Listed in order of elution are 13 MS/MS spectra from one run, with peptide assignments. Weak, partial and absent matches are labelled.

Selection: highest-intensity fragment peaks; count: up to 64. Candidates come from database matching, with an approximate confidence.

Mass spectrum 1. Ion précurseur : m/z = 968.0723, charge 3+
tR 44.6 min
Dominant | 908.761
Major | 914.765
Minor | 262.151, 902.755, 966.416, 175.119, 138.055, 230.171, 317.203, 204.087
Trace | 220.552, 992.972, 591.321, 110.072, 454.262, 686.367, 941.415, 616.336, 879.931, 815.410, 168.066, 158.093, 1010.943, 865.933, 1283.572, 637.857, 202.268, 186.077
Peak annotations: 175.119 y1; 262.151 y2; 317.203 b1; 454.262 b2; 591.321 b3; 616.336 b8++; 158.093 y1-NH3; 686.367 b10-H3PO4++; 815.410 b12-H3PO4++; 879.931 b13-H3PO4++; 992.972 b15-H3PO4++; 110.072 immonium H; 230.171 tag ion
Best candidate: [TMT6plex]-SHHLAHYRAS[Phospho]EEEPEY[Phospho]GEESR
Confidence: medium, 80%
Lower-ranked matches: [TMT6plex]-SHHLAHYRAS[Phospho]EEEPEYGEES[Phospho]R (very low, 20%)
The doubt is over which residue is modified.
From protein: Secretogranin-1 (Chgb, P16014)

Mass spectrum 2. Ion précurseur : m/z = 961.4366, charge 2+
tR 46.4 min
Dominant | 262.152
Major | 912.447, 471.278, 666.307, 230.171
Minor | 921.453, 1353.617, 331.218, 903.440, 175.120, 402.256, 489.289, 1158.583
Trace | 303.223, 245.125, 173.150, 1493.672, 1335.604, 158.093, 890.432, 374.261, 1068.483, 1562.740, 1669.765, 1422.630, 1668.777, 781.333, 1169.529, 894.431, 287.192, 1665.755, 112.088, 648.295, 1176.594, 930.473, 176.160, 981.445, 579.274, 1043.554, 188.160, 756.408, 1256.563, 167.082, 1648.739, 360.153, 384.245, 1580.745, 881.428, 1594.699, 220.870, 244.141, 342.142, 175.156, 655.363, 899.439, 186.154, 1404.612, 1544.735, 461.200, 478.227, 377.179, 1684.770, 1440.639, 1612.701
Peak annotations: 175.120 y1; 262.152 y2; 377.179 y3; 478.227 y4; 579.274 y5; 781.333 y7; 981.445 y9; 1068.483 y10; 1169.529 y11; 1353.617 y13; 331.218 b1; 402.256 b2; 666.307 b4; 1256.563 b10; 158.093 y1-NH3; 244.141 y2-H2O; 245.125 y2-NH3; 360.153 y3-NH3; 461.200 y4-NH3; 1335.604 y13-H2O; 1422.630 y14-H3PO4; 1493.672 y15-H3PO4; 384.245 b2-H2O; 471.278 b3-H3PO4; 648.295 b4-H2O; 655.363 b5-H3PO4; 756.408 b6-H3PO4; 930.473 b8-H3PO4; 1043.554 b9-H3PO4; 1158.583 b10-H3PO4; 1562.740 b14-H3PO4; 303.223 a1; 374.261 a2; 912.447 p-H3PO4++; 112.088 immonium R-NH3; 230.171 tag ion
Best candidate: [TMT6plex]-TAS[Phospho]PSTSSIDSTTDSR
Confidence: fairly high, 90%
Lower-ranked matches: [TMT6plex]-TASPS[Phospho]TSSIDSTTDSR (very low, 5%)
The doubt is over which residue is modified.
Modifications: a TMT 6/10/11-plex tag on the N-terminus and phosphorylation on S3
Intensity explained: 78%
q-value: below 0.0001
From protein: Arf-GAP with coiled-coil, ANK repeat and PH domain-containing protein (Acap3, Q6NXL5)

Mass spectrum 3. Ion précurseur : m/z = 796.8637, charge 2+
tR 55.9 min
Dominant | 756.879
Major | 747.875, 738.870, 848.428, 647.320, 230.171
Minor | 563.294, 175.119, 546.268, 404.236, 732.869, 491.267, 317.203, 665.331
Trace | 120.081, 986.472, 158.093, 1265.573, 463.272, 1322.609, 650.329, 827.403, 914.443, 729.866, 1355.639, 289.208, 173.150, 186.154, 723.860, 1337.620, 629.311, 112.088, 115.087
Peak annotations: 175.119 y1; 563.294 y5; 650.329 y6; 848.428 y8; 317.203 b1; 404.236 b2; 491.267 b3; 158.093 y1-NH3; 546.268 y5-NH3; 647.320 b5-H3PO4; 289.208 a1; 463.272 a3; 747.875 p-H3PO4++; 112.088 immonium R-NH3; 120.081 immonium F; 230.171 tag ion
Best candidate: [TMT6plex]-SSSSS[Phospho]PTSPGSFR
Confidence: medium, 75%
Lower-ranked matches: [TMT6plex]-SSSS[Phospho]SPTSPGSFR (very low, 20%)
The doubt is over which residue is modified.
From protein: Serine/threonine-protein kinase DCLK2 (Dclk2, Q6PGN3)

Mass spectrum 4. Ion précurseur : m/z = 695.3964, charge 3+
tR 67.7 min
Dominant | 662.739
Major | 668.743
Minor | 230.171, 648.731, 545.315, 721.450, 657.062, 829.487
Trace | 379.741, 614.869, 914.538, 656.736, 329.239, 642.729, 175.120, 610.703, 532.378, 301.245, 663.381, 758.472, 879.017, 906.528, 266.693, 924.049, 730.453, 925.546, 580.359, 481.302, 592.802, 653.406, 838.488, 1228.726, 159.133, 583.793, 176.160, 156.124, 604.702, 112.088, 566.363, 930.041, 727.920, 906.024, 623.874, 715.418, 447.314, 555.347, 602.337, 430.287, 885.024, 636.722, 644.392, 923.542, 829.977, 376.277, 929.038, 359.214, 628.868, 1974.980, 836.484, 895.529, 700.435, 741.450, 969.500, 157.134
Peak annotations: 175.120 y1; 532.378 y2; 266.693 y2++; 758.472 y4; 379.741 y4++; 329.239 b1; 430.287 b2; 545.315 b3; 602.337 b4; 715.418 b5; 580.359 b7++; 644.392 y3-NH3; 741.450 y4-NH3; 721.450 y9-H3PO4++; 829.487 y11-H3PO4++; 1228.726 b8-H3PO4; 614.869 b8-H3PO4++; 727.920 b10-H3PO4++; 301.245 a1; 662.739 p-H3PO4+++; 112.088 immonium R-NH3; 230.171 tag ion
Best candidate: [TMT6plex]-VTDGISK[TMT6plex]S[Phospho]PEK[TMT6plex]R
Confidence: fairly high, 95%
Modifications: a TMT 6/10/11-plex tag on the N-terminus, a TMT 6/10/11-plex tag on K7, phosphorylation on S8 and a TMT 6/10/11-plex tag on K11
Intensity explained: 59%
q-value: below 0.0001
From protein: Microtubule-associated protein 2 (Map2, P20357)

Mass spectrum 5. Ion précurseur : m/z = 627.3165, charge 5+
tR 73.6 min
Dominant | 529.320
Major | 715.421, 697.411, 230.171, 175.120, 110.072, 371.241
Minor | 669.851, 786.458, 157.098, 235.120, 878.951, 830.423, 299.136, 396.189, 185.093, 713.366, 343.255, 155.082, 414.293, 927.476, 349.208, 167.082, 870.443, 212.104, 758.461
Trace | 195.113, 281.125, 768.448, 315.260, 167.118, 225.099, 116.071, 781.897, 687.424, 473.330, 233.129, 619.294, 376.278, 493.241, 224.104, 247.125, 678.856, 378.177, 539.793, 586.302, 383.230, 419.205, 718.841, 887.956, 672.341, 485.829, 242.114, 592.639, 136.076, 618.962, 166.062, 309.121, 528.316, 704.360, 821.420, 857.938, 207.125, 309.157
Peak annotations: 175.120 y1; 371.241 y3; 718.841 y13++; 618.962 y17+++; 343.255 b1; 414.293 b2; 529.320 b3; 715.421 b5; 786.458 b6; 539.793 y11-H3PO4++; 669.851 y13-H3PO4++; 713.366 y14-H3PO4++; 781.897 y15-H3PO4++; 830.423 y16-H3PO4++; 878.951 y17-H3PO4++; 927.476 y18-H3PO4++; 697.411 b5-H2O; 768.448 b6-H2O; 315.260 a1; 687.424 a5; 758.461 a6; 155.082 GP internal; 157.098 PS-CO internal; 167.082 PS-H2O internal; 167.118 PP-CO internal; 185.093 PS internal; 195.113 PP internal; 207.125 PH-CO internal; 212.104 GGP internal; 224.104 PSG-H2O internal; 225.099 HS internal; 235.120 PH internal; 242.114 PSG internal; 299.136 PSGG internal; 309.157 GGPP internal; 396.189 PSGGP internal; 419.205 PPHS internal; 493.241 PSGGPP internal; 110.072 immonium H; 136.076 immonium Y; 230.171 tag ion; 619.294 y17+++ iso1
Best candidate: [TMT6plex]-LADVSAPSGGPPPPHSPYSGPPSRGS[Phospho]PVR
Confidence: medium, 65%
Lower-ranked matches: [TMT6plex]-LADVSAPSGGPPPPHSPYSGPPS[Phospho]RGSPVR (very low, 15%); [TMT6plex]-LADVSAPSGGPPPPHSPYS[Phospho]GPPSRGSPVR (very low, 15%)
The doubt is over which residue is modified.
From protein: SRC kinase signaling inhibitor 1 (Srcin1, Q9QWI6)

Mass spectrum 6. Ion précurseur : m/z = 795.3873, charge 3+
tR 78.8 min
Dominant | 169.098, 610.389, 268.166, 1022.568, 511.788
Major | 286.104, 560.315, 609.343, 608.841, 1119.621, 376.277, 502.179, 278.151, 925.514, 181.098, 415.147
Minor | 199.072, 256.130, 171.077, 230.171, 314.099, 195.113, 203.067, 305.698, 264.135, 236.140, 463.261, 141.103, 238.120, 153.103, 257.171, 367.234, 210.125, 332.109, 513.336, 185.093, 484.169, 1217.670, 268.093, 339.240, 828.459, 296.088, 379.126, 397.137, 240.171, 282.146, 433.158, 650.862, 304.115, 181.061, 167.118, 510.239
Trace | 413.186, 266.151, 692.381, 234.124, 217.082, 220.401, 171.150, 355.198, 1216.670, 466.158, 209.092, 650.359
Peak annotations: 376.277 y1; 513.336 y2; 257.171 y2++; 610.389 y3; 305.698 y3++; 828.459 y5; 925.514 y6; 463.261 y6++; 1022.568 y7; 511.788 y7++; 1119.621 y8; 560.315 y8++; 1216.670 y9; 608.841 y9++; 217.082 b2; 332.109 b3; 433.158 b4; 650.359 y10-H3PO4++; 199.072 b2-H2O; 314.099 b3-H2O; 415.147 b4-H2O; 502.179 b5-H2O; 304.115 a3; 141.103 PA-CO internal; 167.118 PP-CO internal; 169.098 PA internal; 185.093 SP internal; 195.113 PP internal; 203.067 SD internal; 238.120 SPA-H2O internal; 256.130 SPA internal; 264.135 PPS-H2O internal; 268.166 PAV internal; 282.146 PPS internal; 355.198 SPAV internal; 367.234 PAVV internal; 413.186 PPSM internal; 510.239 PPPSM internal; 230.171 tag ion; 609.343 y9++ iso1
Best candidate: [Acetyl]-SSDTSPAVVTT[Phospho]PPPPSMPHK[TMT6plex]
Confidence: low, 60%
Lower-ranked matches: [Acetyl]-SSDTS[Phospho]PAVVTTPPPPSMPHK[TMT6plex] (very low, 35%)
The doubt is over which residue is modified.
From protein: Gamma-adducin (Add3, Q9QYB5)

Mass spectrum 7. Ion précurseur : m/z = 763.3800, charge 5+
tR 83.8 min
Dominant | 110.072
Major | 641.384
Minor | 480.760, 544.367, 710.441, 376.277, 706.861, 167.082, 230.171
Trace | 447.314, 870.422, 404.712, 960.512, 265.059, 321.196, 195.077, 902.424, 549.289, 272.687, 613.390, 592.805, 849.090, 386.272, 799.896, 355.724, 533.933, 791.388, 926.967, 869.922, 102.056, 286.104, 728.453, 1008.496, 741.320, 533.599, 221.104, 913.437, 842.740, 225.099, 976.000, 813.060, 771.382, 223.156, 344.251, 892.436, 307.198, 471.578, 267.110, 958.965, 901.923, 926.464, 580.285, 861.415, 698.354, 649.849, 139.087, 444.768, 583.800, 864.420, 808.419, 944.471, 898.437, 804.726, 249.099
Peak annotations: 376.277 y1; 447.314 y2; 544.367 y3; 272.687 y3++; 808.419 y5; 404.712 y5++; 386.272 b1; 960.512 b6; 480.760 b6++; 549.289 b7++; 592.805 b8++; 706.861 b10++; 471.578 b10+++; 771.382 b11++; 799.896 b12++; 533.599 b12+++; 901.923 b14++; 613.390 y4-H3PO4; 307.198 y4-H3PO4++; 710.441 y5-H3PO4; 791.388 y5-NH3; 355.724 y5-H3PO4++; 583.800 b8-H2O++; 698.354 b10-NH3++; 225.099 HS internal; 249.099 EH-H2O internal; 265.059 PS[Phospho] internal; 267.110 EH internal; 102.056 immonium E; 110.072 immonium H; 230.171 tag ion; 533.933 b12+++ iso1
Best candidate: [TMT6plex]-RPFTNDHSLDEGM[Oxidation]GLVHSNTATEHIPS[Phospho]PAK[TMT6plex]
Confidence: fairly high, 90%
Modifications: a TMT 6/10/11-plex tag on the N-terminus, oxidation on M13, phosphorylation on S27 and a TMT 6/10/11-plex tag on K30
Intensity explained: 67%
From protein: Hydroxymethylglutaryl-CoA synthase, cytoplasmic (Hmgcs1, Q8JZK9)

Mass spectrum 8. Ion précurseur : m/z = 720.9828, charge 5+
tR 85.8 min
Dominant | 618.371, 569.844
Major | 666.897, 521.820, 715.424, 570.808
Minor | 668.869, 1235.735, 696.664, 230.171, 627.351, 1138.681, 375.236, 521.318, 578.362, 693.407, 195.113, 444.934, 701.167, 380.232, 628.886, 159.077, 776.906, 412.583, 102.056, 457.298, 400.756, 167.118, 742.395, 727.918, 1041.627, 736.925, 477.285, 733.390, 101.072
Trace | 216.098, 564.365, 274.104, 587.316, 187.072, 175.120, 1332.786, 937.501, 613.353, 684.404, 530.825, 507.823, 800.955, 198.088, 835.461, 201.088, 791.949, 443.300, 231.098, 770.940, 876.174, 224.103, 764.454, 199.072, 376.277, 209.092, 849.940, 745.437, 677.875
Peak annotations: 175.120 y1; 375.236 y3; 587.316 y5; 1041.627 y7; 521.318 y7++; 1138.681 y8; 569.844 y8++; 380.232 y8+++; 1235.735 y9; 618.371 y9++; 412.583 y9+++; 1332.786 y10; 666.897 y10++; 444.934 y10+++; 715.424 y11++; 477.285 y11+++; 570.808 b6++; 627.351 b7++; 677.875 b8++; 742.395 b9++; 849.940 b11++; 770.940 y12-H2O++; 400.756 b4-H3PO4++; 457.298 b5-H3PO4++; 521.820 b6-H3PO4++; 578.362 b7-H3PO4++; 628.886 b8-H3PO4++; 668.869 b8-H2O++; 693.407 b9-H3PO4++; 733.390 b9-H2O++; 736.925 b10-H3PO4++; 776.906 b10-H2O++; 800.955 b11-H3PO4++; 937.501 b14-H3PO4++; 159.077 SA internal; 167.118 PP-CO internal; 187.072 AD internal; 195.113 PP internal; 198.088 SQ-H2O internal; 201.088 AE internal; 216.098 SQ internal; 231.098 TE internal; 274.104 SAD internal; 764.454 PPK[TMT6plex]PD internal; 101.072 immonium Q; 102.056 immonium E; 230.171 tag ion
Best candidate: [TMT6plex]-S[Phospho]K[TMT6plex]GSLEITESQSADAEPPPPPK[TMT6plex]PDLSR
Confidence: medium, 70%
Lower-ranked matches: [TMT6plex]-SK[TMT6plex]GS[Phospho]LEITESQSADAEPPPPPK[TMT6plex]PDLSR (very low, 30%)
The doubt is over which residue is modified.
From protein: Palmitoyltransferase ZDHHC5 (Zdhhc5, Q8VDZ4)

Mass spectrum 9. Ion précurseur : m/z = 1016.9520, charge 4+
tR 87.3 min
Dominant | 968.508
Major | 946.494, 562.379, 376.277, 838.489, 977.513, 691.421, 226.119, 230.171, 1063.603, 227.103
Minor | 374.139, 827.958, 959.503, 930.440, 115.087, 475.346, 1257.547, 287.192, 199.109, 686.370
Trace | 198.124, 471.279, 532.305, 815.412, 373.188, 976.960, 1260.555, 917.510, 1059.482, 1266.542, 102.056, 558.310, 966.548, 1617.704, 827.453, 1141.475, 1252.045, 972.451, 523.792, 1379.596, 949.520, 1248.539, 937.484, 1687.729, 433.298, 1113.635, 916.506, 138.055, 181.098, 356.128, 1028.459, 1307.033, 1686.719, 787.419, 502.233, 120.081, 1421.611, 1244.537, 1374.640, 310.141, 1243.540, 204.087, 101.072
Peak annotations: 376.277 y1; 475.346 y2; 562.379 y3; 691.421 y4; 838.489 y5; 966.548 y6; 1063.603 y7; 532.305 y7++; 287.192 b1; 471.279 b3; 558.310 b4; 686.370 b5; 815.412 b6; 930.440 b7; 1059.482 b8; 1260.555 b11; 1617.704 b14; 949.520 y6-NH3; 523.792 y7-NH3++; 1243.540 b11-NH3; 787.419 a6; 356.128 PEM[Oxidation]-H2O internal; 373.188 PQF internal; 374.139 PEM[Oxidation] internal; 502.233 PQFE internal; 101.072 immonium Q; 102.056 immonium E; 120.081 immonium F; 230.171 tag ion
Best candidate: [TMT6plex]-GPSSQEDESGGLEDS[Phospho]PDRGAC[Carbamidomethyl]STPEM[Oxidation]PQFESVK[TMT6plex]
Confidence: low, 60%
Lower-ranked matches: [TMT6plex]-GPSSQEDESGGLEDSPDRGAC[Carbamidomethyl]ST[Phospho]PEM[Oxidation]PQFESVK[TMT6plex] (very low, 30%); [TMT6plex]-GPSSQEDESGGLEDSPDRGAC[Carbamidomethyl]S[Phospho]TPEM[Oxidation]PQFESVK[TMT6plex] (very low, 10%)
The doubt is over which residue is modified.
From protein: Band 4.1-like protein 1 (Epb41l1, Q9Z2H5)

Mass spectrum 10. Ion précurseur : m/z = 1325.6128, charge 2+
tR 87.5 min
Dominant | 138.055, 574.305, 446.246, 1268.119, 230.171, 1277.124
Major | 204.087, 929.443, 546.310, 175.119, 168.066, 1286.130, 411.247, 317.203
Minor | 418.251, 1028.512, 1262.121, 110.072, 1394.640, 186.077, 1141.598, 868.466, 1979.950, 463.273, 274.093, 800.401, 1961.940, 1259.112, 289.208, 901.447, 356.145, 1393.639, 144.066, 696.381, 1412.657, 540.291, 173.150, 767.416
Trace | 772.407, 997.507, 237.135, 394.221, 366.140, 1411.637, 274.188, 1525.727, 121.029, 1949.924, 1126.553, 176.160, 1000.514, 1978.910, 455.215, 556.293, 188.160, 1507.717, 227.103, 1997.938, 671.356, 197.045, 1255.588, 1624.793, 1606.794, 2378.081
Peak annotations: 175.119 y1; 274.188 y2; 411.247 y3; 540.291 y4; 696.381 y6; 767.416 y7; 868.466 y8; 997.507 y9; 1126.553 y10; 1255.588 y11; 317.203 b1; 446.246 b2; 574.305 b3; 671.356 b4; 800.401 b5; 929.443 b6; 1028.512 b7; 1141.598 b8; 394.221 y3-NH3; 1411.637 y13-H3PO4; 556.293 b3-H2O; 289.208 a1; 418.251 a2; 546.310 a3; 772.407 a5; 901.447 a6; 1000.514 a7; 227.103 PE internal; 237.135 HV internal; 356.145 PEE internal; 455.215 PEEV internal; 110.072 immonium H; 230.171 tag ion
Best candidate: [TMT6plex]-SEQPEEVLSS[Phospho]EEETAGVEHVR
Confidence: medium, 70%
Lower-ranked matches: [TMT6plex]-SEQPEEVLS[Phospho]SEEETAGVEHVR (very low, 30%)
The doubt is over which residue is modified.
From protein: Receptor-type tyrosine-protein phosphatase N2 (Ptprn2, P80560)

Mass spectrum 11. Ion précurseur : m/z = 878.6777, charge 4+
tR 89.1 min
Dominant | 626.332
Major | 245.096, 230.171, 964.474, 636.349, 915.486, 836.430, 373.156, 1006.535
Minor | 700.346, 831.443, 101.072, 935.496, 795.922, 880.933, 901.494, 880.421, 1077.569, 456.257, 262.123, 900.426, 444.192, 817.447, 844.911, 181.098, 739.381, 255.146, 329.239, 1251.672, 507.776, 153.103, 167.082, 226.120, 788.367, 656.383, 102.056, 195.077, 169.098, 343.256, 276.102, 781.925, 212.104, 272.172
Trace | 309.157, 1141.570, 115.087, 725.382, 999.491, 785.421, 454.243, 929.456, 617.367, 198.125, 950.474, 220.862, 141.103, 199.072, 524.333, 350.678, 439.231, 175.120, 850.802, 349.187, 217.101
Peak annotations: 175.120 y1; 272.172 y2; 456.257 y4; 700.346 y6; 350.678 y6++; 900.426 y8; 999.491 y9; 1141.570 y11; 343.256 b1; 507.776 b7++; 788.367 b12++; 844.911 b13++; 880.421 b14++; 964.474 b16++; 255.146 y2-NH3; 439.231 y4-NH3; 636.349 y6-CH4SO; 836.430 y8-CH4SO; 935.496 y9-CH4SO; 1006.535 y10-CH4SO; 1077.569 y11-CH4SO; 626.332 b10-H3PO4++; 739.381 b12-H3PO4++; 795.922 b13-H3PO4++; 831.443 b14-H3PO4++; 915.486 b16-H3PO4++; 141.103 AP-CO internal; 169.098 AP internal; 217.101 PM[Oxidation]-CO internal; 245.096 PM[Oxidation] internal; 276.102 M[Oxidation]Q internal; 373.156 PM[Oxidation]Q internal; 444.192 APM[Oxidation]Q internal; 101.072 immonium Q; 102.056 immonium E; 230.171 tag ion
Best candidate: [TMT6plex]-LGAEEERPGT[Phospho]PELAPAPM[Oxidation]QAAAVAEPM[Oxidation]PSPR
Confidence: fairly high, 90%
Modifications: a TMT 6/10/11-plex tag on the N-terminus, phosphorylation on T10, oxidation on M18 and oxidation on M27
Intensity explained: 74%
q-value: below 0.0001
From protein: SH3 and multiple ankyrin repeat domains protein 3 (Shank3, Q4ACU6)

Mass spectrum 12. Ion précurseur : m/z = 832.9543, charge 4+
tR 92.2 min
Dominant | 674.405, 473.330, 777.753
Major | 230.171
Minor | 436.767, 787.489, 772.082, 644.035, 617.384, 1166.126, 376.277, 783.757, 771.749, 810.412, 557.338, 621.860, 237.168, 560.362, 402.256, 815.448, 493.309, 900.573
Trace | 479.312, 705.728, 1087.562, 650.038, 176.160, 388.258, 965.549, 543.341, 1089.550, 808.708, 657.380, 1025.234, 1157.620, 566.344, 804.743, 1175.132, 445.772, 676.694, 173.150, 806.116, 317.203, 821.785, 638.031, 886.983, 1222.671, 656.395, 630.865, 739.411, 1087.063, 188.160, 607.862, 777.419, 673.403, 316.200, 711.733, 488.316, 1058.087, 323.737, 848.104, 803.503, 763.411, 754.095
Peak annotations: 376.277 y1; 473.330 y2; 237.168 y2++; 560.362 y3; 617.384 y4; 674.405 y5; 787.489 y6; 900.573 y7; 317.203 b1; 803.503 b3; 402.256 b3++; 676.694 b12+++; 810.412 b16+++; 848.104 b17+++; 543.341 y3-NH3; 656.395 y5-H2O; 657.380 y5-NH3; 436.767 b4-H3PO4++; 493.309 b5-H3PO4++; 557.338 b6-H3PO4++; 621.860 b7-H3PO4++; 965.549 b12-H3PO4++; 1058.087 b14-H3PO4++; 1166.126 b16-H3PO4++; 1222.671 b17-H3PO4++; 230.171 tag ion
Best candidate: [TMT6plex]-SK[TMT6plex]ES[Phospho]LQEAGK[TMT6plex]SDANTDLIGGSPK[TMT6plex]
Confidence: fairly high, 95%
Modifications: a TMT 6/10/11-plex tag on the N-terminus, a TMT 6/10/11-plex tag on K2, phosphorylation on S4, a TMT 6/10/11-plex tag on K10 and a TMT 6/10/11-plex tag on K23
Intensity explained: 60%
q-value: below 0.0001
From protein: Monocarboxylate transporter 1 (Slc16a1, P53986)

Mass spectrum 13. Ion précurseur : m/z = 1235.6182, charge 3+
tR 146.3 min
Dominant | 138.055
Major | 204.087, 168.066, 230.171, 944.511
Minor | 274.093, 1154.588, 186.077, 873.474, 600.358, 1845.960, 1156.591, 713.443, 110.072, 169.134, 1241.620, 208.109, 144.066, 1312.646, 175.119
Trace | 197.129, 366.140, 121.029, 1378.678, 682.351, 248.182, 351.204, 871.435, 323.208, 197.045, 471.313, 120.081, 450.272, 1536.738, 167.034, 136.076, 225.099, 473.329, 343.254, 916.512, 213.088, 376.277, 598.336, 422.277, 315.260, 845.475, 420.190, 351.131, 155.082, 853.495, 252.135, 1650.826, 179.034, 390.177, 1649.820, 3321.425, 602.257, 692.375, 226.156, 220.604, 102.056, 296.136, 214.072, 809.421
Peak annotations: 175.119 y1; 598.336 y4; 871.435 y7; 1154.588 y10; 1241.620 y11; 1378.678 y12; 1536.738 y14; 1649.820 y15; 1845.960 y17; 343.254 b1; 471.313 b2; 600.358 b3; 713.443 b4; 873.474 b5; 944.511 b6; 1156.591 b8; 1312.646 b10-H3PO4; 315.260 a1; 845.475 a5; 916.512 a6; 252.135 PPG internal; 296.136 SAH internal; 351.204 PPGV internal; 450.272 PPGVV internal; 102.056 immonium E; 110.072 immonium H; 120.081 immonium F; 136.076 immonium Y; 230.171 tag ion; 1650.826 y15 iso1
Best candidate: [TMT6plex]-LQELC[Carbamidomethyl]APDSS[Phospho]PPGVVPVLSAHSPSVGSEYFIR
Confidence: medium, 80%
Lower-ranked matches: [TMT6plex]-LQELC[Carbamidomethyl]APDS[Phospho]SPPGVVPVLSAHSPSVGSEYFIR (very low, 20%)
The doubt is over which residue is modified.
From protein: Serine/threonine-protein kinase LMTK1 (Aatk, Q80YE4)

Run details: Sample source (organism): Mus musculus. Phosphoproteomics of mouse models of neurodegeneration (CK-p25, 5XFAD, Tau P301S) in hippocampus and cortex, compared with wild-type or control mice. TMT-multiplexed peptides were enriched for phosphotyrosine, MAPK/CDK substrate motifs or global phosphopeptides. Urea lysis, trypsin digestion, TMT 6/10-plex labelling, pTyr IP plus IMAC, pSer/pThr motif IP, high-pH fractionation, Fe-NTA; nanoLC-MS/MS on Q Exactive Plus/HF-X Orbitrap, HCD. Protease used: trypsin. How were the ions fragmented? By HCD.